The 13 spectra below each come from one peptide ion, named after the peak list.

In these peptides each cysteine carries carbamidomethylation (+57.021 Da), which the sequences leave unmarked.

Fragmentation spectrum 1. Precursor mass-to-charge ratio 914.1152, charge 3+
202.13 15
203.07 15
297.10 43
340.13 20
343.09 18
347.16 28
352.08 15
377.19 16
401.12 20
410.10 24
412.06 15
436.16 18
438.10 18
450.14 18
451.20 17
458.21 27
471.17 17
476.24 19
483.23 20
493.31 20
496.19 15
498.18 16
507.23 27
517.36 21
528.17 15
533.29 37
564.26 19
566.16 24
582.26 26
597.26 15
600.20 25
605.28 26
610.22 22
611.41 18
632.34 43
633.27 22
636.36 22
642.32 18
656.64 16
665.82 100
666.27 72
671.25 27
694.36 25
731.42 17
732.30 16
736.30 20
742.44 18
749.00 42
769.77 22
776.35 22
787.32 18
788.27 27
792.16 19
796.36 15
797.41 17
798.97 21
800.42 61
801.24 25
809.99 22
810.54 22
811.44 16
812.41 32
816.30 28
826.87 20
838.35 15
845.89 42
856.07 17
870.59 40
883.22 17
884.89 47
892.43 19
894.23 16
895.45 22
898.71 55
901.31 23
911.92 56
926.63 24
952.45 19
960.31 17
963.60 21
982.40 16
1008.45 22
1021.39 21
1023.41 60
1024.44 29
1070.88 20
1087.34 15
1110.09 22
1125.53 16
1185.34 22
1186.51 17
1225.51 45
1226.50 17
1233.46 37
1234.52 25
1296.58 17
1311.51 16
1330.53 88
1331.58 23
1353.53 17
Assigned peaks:
436.16: y4
507.23: y5 +A
736.30: y7 +DN
952.45: y9 +TD
1023.41: y10 +A
1233.46: y12 +PI
1330.53: y13 +P
665.82: y13^2
202.13: b2 +SN
498.18: b5 +PAQ
352.08: b4-H2O
694.36: b7-H2O
1021.39: b10-H2O
1024.44: y10 13C
1234.52: y12 13C
1331.58: y13 13C
Suggested sequence: SNPAQITVEVENQPPIATDDNASTTK
Assignment confidence: very high
Elemental formula: C114H186N32O46 | Intensity explained: 21% | Organism: Trichodesmium erythraeum

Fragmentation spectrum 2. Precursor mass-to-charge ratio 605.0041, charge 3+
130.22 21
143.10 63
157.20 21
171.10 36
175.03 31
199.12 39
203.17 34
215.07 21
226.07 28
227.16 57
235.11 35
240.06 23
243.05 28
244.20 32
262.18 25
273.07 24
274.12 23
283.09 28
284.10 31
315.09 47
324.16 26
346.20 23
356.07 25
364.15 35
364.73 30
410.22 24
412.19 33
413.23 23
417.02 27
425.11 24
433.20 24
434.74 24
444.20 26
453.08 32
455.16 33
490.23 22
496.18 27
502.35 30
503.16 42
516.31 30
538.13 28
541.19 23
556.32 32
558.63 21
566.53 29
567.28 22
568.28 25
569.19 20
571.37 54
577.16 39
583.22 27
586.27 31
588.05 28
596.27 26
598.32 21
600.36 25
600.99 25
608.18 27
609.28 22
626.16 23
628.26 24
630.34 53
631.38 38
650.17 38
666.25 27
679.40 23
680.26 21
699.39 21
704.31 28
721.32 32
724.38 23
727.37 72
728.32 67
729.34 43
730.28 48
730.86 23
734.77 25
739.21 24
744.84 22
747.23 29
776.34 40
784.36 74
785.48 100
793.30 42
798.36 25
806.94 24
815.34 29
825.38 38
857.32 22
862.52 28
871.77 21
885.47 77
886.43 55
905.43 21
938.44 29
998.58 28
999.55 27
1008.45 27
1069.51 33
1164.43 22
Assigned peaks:
175.03: y1 +R
502.35: y4 +EVV
630.34: y5 +Q
727.37: y6 +P
784.36: y7 +G
885.47: y8 +T
998.58: y9 +L
1069.51: y10 +A
171.10: b2 +GI
815.34: b9
721.32: b15^2
143.10: a2
886.43: y8 13C
Suggested sequence: GIFNGAIAALTGPQEVVR
Assignment confidence: very high
Elemental formula: C81H133N23O24 | Intensity explained: 19% | Organism: Trichodesmium erythraeum

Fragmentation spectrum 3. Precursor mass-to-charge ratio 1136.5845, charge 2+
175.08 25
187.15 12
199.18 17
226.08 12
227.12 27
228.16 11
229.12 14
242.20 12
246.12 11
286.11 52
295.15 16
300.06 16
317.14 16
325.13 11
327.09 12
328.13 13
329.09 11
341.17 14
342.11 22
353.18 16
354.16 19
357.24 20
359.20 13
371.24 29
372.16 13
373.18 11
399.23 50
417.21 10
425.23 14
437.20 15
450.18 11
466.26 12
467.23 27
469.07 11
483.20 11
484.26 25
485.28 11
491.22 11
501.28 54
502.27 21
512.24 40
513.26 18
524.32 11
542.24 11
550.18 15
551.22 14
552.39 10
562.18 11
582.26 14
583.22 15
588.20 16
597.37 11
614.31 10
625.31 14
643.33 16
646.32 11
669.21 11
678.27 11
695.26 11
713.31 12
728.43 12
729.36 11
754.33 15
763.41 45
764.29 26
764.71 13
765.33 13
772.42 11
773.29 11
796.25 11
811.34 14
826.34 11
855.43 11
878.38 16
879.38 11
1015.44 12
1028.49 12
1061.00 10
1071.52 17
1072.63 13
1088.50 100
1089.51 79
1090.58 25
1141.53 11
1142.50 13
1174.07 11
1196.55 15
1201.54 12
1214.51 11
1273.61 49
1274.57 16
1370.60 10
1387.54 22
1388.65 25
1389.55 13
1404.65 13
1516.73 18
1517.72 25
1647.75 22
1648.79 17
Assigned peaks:
175.08: y1 +R
246.12: y2 +A
317.14: y3 +A
501.28: y5 +LA
763.41: y7 +FD
878.38: y8 +D
1088.50: y10 +PL
1273.61: y12 +GQ
1387.54: y13 +N
1516.73: y14 +E
1647.75: y15 +M
286.11: b3 +LGD
399.23: b4 +I
512.24: b5 +L
625.31: b6 +L
229.12: y2-NH3
1370.60: y13-NH3
371.24: a4
597.37: a6
728.43: a7
484.26: a5 or y5-NH3
502.27: y5 13C
513.26: b5 13C
764.29: y7 13C
879.38: y8 13C
1089.51: y10 13C
1274.57: y12 13C
1648.79: y15 13C
Suggested sequence: LGDILLMENGQPLDFDLAAAR
Assignment confidence: very high
Elemental formula: C100H162N26O32S | Intensity explained: 46% | Organism: Trichodesmium erythraeum

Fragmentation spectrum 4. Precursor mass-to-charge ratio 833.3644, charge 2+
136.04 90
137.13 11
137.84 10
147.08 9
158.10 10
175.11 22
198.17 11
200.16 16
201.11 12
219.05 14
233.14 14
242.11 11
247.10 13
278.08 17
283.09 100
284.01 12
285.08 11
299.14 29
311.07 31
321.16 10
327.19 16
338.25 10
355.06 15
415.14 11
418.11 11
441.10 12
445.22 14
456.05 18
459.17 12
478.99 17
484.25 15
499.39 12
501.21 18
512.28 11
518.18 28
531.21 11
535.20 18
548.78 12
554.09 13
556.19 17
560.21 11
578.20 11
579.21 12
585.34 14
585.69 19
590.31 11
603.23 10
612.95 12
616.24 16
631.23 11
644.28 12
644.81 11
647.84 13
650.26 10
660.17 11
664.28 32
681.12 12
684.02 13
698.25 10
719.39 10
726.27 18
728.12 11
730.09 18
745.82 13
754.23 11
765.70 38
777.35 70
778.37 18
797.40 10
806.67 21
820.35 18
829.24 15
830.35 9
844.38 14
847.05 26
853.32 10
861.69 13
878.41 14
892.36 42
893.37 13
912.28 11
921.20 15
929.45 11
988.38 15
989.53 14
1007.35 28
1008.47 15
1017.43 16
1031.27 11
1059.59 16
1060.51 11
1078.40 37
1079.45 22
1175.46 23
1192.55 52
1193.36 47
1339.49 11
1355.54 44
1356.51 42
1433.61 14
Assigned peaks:
175.11: y1 +R
338.25: y2 +Y
501.21: y3 +Y
664.28: y4 +Y
777.35: y5 +L
892.36: y6 +D
1007.35: y7 +D
1078.40: y8 +A
1192.55: y9 +N
1355.54: y10 +Y
311.07: b2 +FY
1175.46: y9-NH3
456.05: b3-H2O
283.09: a2
560.21: a4
631.23: a5
136.04: imm Y
778.37: y5 13C
893.37: y6 13C
1008.47: y7 13C
1079.45: y8 13C
1193.36: y9 13C
1356.51: y10 13C
Suggested sequence: FYYNADDLYYYR
Assignment confidence: very high
Elemental formula: C81H100N16O23 | Intensity explained: 43% | Organism: Trichodesmium erythraeum

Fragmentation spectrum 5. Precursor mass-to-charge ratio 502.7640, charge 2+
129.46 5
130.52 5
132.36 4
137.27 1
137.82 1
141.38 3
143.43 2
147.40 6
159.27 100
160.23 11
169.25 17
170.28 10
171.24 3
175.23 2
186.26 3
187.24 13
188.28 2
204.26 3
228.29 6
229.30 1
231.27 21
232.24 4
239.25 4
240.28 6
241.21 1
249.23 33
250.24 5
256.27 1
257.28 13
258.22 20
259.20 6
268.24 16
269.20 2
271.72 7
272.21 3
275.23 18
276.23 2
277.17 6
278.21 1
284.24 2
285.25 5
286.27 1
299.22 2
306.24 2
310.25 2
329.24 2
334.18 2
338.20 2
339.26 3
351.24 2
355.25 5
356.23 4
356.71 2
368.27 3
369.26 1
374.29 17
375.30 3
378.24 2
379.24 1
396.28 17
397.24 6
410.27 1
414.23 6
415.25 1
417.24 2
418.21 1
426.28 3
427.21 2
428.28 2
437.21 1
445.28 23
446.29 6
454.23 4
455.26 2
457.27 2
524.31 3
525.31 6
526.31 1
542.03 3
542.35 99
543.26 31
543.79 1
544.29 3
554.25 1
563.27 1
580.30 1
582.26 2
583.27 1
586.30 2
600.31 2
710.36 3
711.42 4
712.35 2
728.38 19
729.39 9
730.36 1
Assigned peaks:
275.23: y2 +QK
374.29: y3 +V
542.35: y5 +PA
728.38: y6 +W
277.17: b2 +EF
257.28: y2-H2O
258.22: y2-NH3
525.31: y5-NH3
711.42: y6-NH3
249.23: a2
445.28: y4 or b3-H2O
159.27: imm W
375.30: y3 13C
526.31: y5-NH3 13C
543.26: y5 13C
729.39: y6 13C
Suggested sequence: EFWPAVQK
Assignment confidence: very high
Elemental formula: C49H69N11O12 | Intensity explained: 57% | Organism: Trichodesmium erythraeum

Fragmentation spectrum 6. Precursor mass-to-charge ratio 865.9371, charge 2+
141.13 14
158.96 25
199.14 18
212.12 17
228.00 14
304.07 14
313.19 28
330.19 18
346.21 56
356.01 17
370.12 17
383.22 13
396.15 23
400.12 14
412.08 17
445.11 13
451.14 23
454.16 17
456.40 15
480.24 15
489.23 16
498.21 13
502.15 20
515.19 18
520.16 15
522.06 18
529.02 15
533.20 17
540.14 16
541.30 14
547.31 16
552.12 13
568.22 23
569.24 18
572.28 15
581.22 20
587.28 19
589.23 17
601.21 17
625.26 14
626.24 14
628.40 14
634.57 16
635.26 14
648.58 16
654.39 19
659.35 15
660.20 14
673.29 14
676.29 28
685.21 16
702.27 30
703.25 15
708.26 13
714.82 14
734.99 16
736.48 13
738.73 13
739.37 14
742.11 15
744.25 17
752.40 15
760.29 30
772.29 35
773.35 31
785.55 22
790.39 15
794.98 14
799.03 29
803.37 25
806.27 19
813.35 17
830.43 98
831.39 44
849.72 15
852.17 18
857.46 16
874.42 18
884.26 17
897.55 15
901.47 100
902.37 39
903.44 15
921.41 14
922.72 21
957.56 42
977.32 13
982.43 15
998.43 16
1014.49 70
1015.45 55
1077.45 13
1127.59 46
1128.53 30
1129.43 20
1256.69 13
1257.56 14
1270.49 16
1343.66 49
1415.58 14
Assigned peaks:
346.21: y3 +NGR
589.23: y5 +QD
702.27: y6 +L
901.47: y9 +AGA
1014.49: y10 +L
1127.59: y11 +I
1256.69: y12 +E
1343.66: y13 +S
158.96: b2 +GT
141.13: b2-H2O
212.12: b3-H2O
370.12: b5-H2O
830.43: y8 or b9
703.25: y6 13C
902.37: y9 13C
1015.45: y10 13C
1128.53: y11 13C
Suggested sequence: GTASASEILAGALQDNGR
Assignment confidence: very high
Elemental formula: C70H119N23O28 | Intensity explained: 32% | Organism: Trichodesmium erythraeum

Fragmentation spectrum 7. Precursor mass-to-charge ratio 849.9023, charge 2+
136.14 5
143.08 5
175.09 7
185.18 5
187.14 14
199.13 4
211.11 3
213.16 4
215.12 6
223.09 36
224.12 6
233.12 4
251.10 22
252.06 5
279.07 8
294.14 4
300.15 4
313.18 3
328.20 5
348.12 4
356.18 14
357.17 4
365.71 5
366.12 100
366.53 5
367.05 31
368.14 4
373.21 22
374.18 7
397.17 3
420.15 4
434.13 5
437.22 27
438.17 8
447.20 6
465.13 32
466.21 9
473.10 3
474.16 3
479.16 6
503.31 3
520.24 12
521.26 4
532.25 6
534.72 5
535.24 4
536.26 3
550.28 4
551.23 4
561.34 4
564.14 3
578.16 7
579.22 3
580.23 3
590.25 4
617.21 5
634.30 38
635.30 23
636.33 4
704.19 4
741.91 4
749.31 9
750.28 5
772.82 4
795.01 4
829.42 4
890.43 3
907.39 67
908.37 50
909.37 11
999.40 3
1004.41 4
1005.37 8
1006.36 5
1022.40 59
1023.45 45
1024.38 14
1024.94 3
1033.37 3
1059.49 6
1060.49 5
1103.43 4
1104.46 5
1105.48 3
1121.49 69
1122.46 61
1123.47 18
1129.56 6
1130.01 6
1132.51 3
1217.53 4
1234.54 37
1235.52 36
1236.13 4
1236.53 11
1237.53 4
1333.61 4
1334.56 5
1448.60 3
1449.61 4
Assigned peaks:
175.09: y1 +R
373.21: y3 +PT
520.24: y4 +F
634.30: y5 +N
749.31: y6 +D
907.39: y8 +GT
1022.40: y9 +D
1121.49: y10 +V
1234.54: y11 +I
1333.61: y12 +V
1448.60: y13 +D
251.10: b2 +SY
366.12: b3 +D
465.13: b4 +V
578.16: b5 +I
356.18: y3-NH3
890.43: y8-NH3
1004.41: y9-H2O
1005.37: y9-NH3
1103.43: y10-H2O
1104.46: y10-NH3
1217.53: y11-NH3
233.12: b2-H2O
348.12: b3-H2O
447.20: b4-H2O
223.09: a2
437.22: a4
550.28: a5
136.14: imm Y
357.17: y3-NH3 13C
374.18: y3 13C
466.21: b4 13C
521.26: y4 13C
579.22: b5 13C
750.28: y6 13C
908.37: y8 13C
1006.36: y9-NH3 13C
1023.45: y9 13C
1105.48: y10-NH3 13C
1122.46: y10 13C
1235.52: y11 13C
Suggested sequence: SYDVIVDGTDNFPTR
Assignment confidence: very high
Elemental formula: C74H111N19O27 | Intensity explained: 71% | Organism: Trichodesmium erythraeum

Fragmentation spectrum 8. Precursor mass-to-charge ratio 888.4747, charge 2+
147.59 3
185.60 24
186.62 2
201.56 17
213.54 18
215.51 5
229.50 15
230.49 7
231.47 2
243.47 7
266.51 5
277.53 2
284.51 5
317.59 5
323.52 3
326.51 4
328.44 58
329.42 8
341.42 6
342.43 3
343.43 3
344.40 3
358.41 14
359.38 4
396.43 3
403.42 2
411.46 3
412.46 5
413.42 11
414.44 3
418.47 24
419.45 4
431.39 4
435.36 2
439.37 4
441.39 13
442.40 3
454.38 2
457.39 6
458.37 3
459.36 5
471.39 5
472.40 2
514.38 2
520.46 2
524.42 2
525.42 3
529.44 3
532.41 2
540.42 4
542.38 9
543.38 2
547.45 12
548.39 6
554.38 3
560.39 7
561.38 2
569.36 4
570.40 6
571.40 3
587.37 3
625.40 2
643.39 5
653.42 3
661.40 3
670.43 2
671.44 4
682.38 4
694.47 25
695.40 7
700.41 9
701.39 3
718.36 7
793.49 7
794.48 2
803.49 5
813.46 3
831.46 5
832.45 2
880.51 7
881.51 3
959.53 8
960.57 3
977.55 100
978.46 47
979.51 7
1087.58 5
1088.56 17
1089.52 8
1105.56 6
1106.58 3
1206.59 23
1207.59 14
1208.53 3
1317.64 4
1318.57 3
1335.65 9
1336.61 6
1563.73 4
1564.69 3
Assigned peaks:
418.47: y4
547.45: y5 +E
694.47: y6 +F
793.49: y7 +V
880.51: y8 +S
977.55: y9 +P
1105.56: y10 +Q
1206.59: y11 +T
1335.65: y12 +E
213.54: b2 +LV
328.44: b3 +D
441.39: b4 +L
570.40: b5 +E
671.44: b6 +T
529.44: y5-H2O
959.53: y9-H2O
1088.56: y10-NH3
653.42: b6-H2O
413.42: a4
542.38: a5
643.39: a6
419.45: y4 13C
442.40: b4 13C
548.39: y5 13C
571.40: b5 13C
695.40: y6 13C
794.48: y7 13C
881.51: y8 13C
978.46: y9 13C
1089.52: y10-NH3 13C
1106.58: y10 13C
1207.59: y11 13C
1336.61: y12 13C
Suggested sequence: LVDLETQPSVFETGIK
Assignment confidence: very high
Elemental formula: C80H130N18O27 | Intensity explained: 60% | Organism: Trichodesmium erythraeum

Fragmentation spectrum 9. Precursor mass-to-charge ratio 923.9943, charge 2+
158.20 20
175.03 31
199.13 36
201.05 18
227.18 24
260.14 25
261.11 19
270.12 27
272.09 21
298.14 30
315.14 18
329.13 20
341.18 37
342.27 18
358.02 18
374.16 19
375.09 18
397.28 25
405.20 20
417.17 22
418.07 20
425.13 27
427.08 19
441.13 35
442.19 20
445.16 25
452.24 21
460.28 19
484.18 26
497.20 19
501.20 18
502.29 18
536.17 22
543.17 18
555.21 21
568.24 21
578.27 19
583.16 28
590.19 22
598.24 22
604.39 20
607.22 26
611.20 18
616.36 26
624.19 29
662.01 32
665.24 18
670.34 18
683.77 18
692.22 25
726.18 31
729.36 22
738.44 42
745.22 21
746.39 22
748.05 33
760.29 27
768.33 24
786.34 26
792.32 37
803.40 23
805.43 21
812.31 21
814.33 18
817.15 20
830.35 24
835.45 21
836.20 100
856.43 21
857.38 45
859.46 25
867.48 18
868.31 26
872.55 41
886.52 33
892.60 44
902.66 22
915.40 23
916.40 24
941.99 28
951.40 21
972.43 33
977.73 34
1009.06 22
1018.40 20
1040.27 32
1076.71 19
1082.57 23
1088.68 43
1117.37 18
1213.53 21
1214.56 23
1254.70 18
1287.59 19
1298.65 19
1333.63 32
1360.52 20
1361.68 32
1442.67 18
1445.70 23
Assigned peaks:
260.14: y2 +LK
374.16: y3 +N
358.02: b3 +NEN
604.39: b5 +FV
760.29: b6 +R
857.38: b7 +P
972.43: b8 +D
1213.53: b10 +IQ
1360.52: b11 +F
616.36: y5-H2O
227.18: b2-NH3
341.18: b3-NH3
Suggested sequence: NENFVRPDIQFLNLK
Assignment confidence: high
Elemental formula: C84H131N23O24 | Intensity explained: 12% | Organism: Trichodesmium erythraeum

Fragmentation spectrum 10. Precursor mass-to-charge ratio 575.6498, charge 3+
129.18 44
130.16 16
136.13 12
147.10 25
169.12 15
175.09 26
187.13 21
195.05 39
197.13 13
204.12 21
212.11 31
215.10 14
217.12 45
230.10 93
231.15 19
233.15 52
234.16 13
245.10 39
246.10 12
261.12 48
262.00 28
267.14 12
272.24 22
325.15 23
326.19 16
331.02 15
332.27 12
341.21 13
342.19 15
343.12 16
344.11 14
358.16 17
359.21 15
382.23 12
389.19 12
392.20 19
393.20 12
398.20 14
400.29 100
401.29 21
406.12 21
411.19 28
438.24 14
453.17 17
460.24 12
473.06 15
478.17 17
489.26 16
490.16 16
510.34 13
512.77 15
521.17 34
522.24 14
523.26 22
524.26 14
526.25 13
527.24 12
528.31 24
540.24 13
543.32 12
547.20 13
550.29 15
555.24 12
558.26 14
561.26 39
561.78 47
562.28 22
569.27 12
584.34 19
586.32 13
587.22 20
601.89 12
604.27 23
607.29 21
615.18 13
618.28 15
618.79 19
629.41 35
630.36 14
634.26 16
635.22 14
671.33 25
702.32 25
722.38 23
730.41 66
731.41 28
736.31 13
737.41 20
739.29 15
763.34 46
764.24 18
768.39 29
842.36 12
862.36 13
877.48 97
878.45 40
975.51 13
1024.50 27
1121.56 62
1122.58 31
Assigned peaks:
147.10: y1 +K
204.12: y2 +G
400.29: y4 +PV
528.31: y5 +K
629.41: y6 +T
730.41: y7 +T
877.48: y8 +F
1024.50: y9 +F
512.77: y9^2
1121.56: y10 +P
561.78: y10^2
618.79: y11^2 +N
230.10: b2 +TQ
343.12: b3 +L
490.16: b4 +F
604.27: b5 +N
187.13: y2-NH3
382.23: y4-H2O
510.34: y5-H2O
212.11: b2-H2O
325.15: b3-H2O
586.32: b5-H2O
587.22: b5-NH3
401.29: y4 13C
630.36: y6 13C
731.41: y7 13C
878.45: y8 13C
1122.58: y10 13C
Suggested sequence: TQLFNPFFTTKPVGK
Assignment confidence: very high
Elemental formula: C83H125N19O21 | Intensity explained: 40% | Organism: Trichodesmium erythraeum

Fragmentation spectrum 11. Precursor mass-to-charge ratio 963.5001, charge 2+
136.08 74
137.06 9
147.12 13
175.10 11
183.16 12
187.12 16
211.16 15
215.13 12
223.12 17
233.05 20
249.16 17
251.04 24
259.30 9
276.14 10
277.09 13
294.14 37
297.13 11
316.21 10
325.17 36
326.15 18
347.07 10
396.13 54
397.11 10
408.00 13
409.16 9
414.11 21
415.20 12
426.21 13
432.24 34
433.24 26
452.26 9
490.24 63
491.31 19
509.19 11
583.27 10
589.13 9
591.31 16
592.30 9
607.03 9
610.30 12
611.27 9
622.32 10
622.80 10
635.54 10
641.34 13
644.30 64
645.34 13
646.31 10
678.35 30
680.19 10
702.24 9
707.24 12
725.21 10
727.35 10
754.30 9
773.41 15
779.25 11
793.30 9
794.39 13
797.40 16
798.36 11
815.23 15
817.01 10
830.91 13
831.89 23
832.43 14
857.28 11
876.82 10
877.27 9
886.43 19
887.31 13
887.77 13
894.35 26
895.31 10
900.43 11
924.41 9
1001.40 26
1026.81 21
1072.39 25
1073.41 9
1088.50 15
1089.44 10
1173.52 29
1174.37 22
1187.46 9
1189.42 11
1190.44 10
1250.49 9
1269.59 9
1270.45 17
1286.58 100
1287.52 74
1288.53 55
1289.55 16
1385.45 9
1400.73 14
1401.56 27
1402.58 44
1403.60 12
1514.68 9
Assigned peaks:
175.10: y1 +R
432.24: y4 +SLG
644.30: y6 +PD
900.43: y8 +QQ
1001.40: y9 +T
1088.50: y10 +S
1189.42: y11 +T
1286.58: y12 +P
1400.73: y13 +N
215.13: b2 +TI
316.21: b3 +T
1269.59: y12-NH3
622.32: b6-H2O
187.12: a2
645.34: y6 13C
1089.44: y10 13C
1190.44: y11 13C
1287.52: y12 13C
Suggested sequence: TITPLNPTSTQQPDSLGR
Assignment confidence: very high
Elemental formula: C81H136N24O30 | Intensity explained: 24% | Organism: Trichodesmium erythraeum

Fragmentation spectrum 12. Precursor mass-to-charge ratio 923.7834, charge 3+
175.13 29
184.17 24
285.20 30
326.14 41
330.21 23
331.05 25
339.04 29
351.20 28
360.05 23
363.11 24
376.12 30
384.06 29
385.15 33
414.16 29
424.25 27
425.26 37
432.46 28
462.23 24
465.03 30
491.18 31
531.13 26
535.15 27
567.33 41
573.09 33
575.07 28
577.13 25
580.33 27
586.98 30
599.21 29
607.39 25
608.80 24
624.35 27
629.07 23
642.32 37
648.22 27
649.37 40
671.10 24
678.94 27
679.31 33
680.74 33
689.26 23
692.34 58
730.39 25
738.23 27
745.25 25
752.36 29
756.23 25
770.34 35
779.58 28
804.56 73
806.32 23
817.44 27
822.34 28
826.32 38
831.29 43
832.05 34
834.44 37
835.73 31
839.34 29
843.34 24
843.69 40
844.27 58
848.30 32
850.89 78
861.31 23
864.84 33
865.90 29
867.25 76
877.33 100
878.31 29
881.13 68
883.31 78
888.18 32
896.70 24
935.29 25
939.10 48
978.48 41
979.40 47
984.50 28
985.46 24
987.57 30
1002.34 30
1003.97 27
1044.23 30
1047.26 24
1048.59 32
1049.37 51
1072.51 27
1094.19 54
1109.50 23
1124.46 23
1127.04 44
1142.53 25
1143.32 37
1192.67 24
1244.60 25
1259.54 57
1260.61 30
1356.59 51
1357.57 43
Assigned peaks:
175.13: y3^2 +TTK
877.33: y8
978.48: y9 +T
1049.37: y10 +A
1259.54: y12 +PI
1356.59: y13 +P
679.31: y13^2
331.05: b3 +SNE
531.13: b5 +AE
745.25: b7 +IT
844.27: b8 +V
1072.51: b10 +EV
804.56: b15^2
896.70: b17^2 +IA
648.22: y6-NH3
1003.97: y19-H2O^2
384.06: b4-H2O
826.32: b8-H2O
878.31: y8 13C
1260.61: y12 13C
1357.57: y13 13C
Suggested sequence: SNEAEITVEVVNQPPIATPDNDSTTK
Assignment confidence: high
Elemental formula: C116H189N31O47 | Intensity explained: 25% | Organism: Trichodesmium erythraeum

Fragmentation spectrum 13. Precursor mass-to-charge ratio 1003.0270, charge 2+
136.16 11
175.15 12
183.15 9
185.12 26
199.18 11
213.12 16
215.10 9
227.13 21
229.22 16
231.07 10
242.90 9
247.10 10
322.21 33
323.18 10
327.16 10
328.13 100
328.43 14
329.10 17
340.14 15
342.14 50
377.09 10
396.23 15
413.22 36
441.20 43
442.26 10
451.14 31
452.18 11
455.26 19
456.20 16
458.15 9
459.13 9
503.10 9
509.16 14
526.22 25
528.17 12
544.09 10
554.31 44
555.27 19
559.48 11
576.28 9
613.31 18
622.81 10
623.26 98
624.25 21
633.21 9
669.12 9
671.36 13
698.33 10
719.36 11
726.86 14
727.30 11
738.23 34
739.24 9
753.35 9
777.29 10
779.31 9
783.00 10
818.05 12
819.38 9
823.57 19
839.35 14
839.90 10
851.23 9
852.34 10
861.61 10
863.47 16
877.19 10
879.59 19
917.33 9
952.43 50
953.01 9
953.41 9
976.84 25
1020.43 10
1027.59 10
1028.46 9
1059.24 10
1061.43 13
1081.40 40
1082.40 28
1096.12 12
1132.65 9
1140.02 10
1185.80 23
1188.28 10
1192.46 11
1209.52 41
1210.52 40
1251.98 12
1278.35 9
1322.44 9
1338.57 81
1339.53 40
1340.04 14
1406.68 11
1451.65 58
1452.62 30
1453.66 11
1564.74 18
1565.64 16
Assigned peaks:
175.15: y1 +R
322.21: y2 +F
451.14: y3 +E
623.26: y5 +GD
738.23: y6 +D
851.23: y7 +I
952.43: y8 +T
1081.40: y9 +E
1209.52: y10 +K
1338.57: y11 +E
1451.65: y12 +I
1564.74: y13 +L
783.00: y13^2
839.35: y14^2 +L
213.12: b2 +LV
328.13: b3 +D
441.20: b4 +L
554.31: b5 +L
1192.46: y10-NH3
185.12: a2
413.22: a4
526.22: a5
442.26: b4 13C
452.18: y3 13C
555.27: b5 13C
624.25: y5 13C
739.24: y6 13C
1082.40: y9 13C
1339.53: y11 13C
1452.62: y12 13C
1565.64: y13 13C
Suggested sequence: LVDLLIEKETIDGDEFR
Assignment confidence: very high
Elemental formula: C89H145N21O31 | Intensity explained: 53% | Organism: Trichodesmium erythraeum

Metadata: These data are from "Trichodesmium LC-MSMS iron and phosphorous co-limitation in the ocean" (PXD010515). The sample was obtained from Trichodesmium erythraeum IMS101. Recorded for this sample: strain: IMS101. The enzyme used for digestion was trypsin. Instrument of acquisition: Orbitrap Fusion. Fragment masses are of low resolution, good to about 0.5 m/z.